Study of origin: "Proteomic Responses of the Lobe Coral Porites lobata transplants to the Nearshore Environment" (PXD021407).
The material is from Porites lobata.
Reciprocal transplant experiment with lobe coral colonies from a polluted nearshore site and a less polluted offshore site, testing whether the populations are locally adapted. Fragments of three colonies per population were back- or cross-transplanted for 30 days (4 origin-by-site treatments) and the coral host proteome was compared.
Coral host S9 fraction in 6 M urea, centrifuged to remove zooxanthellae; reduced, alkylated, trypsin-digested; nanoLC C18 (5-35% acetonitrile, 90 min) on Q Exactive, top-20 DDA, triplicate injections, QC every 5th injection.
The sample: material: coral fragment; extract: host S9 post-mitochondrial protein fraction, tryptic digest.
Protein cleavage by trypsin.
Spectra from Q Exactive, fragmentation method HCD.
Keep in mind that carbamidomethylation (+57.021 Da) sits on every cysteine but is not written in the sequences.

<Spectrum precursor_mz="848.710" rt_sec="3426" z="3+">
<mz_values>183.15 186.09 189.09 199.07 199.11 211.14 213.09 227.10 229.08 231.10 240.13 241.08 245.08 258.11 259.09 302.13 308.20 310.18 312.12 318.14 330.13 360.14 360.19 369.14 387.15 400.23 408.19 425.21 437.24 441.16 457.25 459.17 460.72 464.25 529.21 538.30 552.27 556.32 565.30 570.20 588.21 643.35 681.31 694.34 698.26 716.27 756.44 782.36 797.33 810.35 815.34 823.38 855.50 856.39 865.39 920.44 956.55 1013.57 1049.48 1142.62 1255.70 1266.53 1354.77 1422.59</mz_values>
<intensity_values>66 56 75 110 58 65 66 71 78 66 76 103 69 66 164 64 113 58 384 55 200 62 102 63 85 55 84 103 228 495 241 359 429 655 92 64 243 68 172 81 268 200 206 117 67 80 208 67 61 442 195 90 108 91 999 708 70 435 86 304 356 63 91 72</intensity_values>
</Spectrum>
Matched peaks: 310.18 y2 +YK | 464.25 y4 +PG | 565.30 y5 +T | 694.34 y6 +E | 823.38 y7 +E | 920.44 y8 +P | 460.72 y8^2 | 1049.48 y9 +E | 1422.59 y12 +EDE | 865.39 y15^2 +PPI | 229.08 b2 +[+42.0106]-AD | 330.13 b3 +T | 459.17 b4 +E | 588.21 b5 +E | 716.27 b6 +Q | 815.34 b7 +V | 856.39 y15-H2O^2 | 312.12 b3-H2O | 441.16 b4-H2O | 570.20 b5-H2O | 698.26 b6-H2O | 797.33 b7-H2O | 302.13 a3 | 183.15 int. PI-CO | 199.11 int. TP | 211.14 int. PI | 213.09 int. TE-H2O | 227.10 int. EP | 231.10 int. TE | 241.08 int. EE-H2O | 245.08 int. ED | 258.11 int. EQ | 259.09 int. EE | 308.20 int. PPI | 318.14 int. PGY | 360.14 int. TEE | 369.14 int. EEQ-H2O | 387.15 int. EEQ | 437.24 int. PPIE | 552.27 int. PPIED | 681.31 int. PPIEDE
Assignment: [+42.0106]-ADTEEQVPPIEDEEPEETPGYK
Est. probability: 99%
Matched intensity: 69%; Cleavages seen: 14 of 21; Organism: Porites lobata; Precursor neutral mass: 2543.108 Da